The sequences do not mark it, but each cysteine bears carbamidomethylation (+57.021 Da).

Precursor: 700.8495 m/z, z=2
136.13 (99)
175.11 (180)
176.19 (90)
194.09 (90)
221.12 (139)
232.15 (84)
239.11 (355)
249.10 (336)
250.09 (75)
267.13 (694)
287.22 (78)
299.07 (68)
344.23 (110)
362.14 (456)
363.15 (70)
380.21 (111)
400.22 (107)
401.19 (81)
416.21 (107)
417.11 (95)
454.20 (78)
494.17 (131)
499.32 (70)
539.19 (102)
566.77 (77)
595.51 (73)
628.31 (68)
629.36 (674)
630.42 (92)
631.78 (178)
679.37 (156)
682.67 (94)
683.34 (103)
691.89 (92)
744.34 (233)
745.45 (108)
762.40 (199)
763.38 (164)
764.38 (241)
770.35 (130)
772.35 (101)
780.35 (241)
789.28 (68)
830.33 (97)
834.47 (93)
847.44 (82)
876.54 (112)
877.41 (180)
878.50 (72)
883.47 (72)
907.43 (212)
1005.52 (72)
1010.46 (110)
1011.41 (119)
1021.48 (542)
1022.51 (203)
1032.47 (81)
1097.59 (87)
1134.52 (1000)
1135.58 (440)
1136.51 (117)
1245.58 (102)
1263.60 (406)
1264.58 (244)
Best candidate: HELNYDNVALGR
How sure: very strong, 99%
Molecular formula: C60H93N19O20
Precursor mass error: +0.0 ppm
Bond coverage: 9 of 11
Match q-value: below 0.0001
Organism: Trichodesmium erythraeum
Fragment assignments: immonium Y 136.13, y1 175.11, y2 232.15, a2 239.11, b2-18 249.10, b2 267.13, b3-18 362.14, b3 380.21, y4 416.21, y8(2+) 454.20, b4 494.17, y6 629.36, y6 isotope 630.42, p-18(2+) 691.89, y7 744.34, y7 isotope 745.45, b6 772.35, y8 907.43, y9 1021.48, y9 isotope 1022.51, y10 1134.52, y10 isotope 1135.58, y11-18 1245.58, y11 1263.60, y11 isotope 1264.58

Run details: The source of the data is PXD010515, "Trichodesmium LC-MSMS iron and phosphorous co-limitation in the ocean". Origin (species): Trichodesmium erythraeum IMS101. Sample details: strain: IMS101. Peptides were produced with trypsin as the protease. The mass spectrometer was Orbitrap Fusion. Fragment tolerance: 0.5 m/z.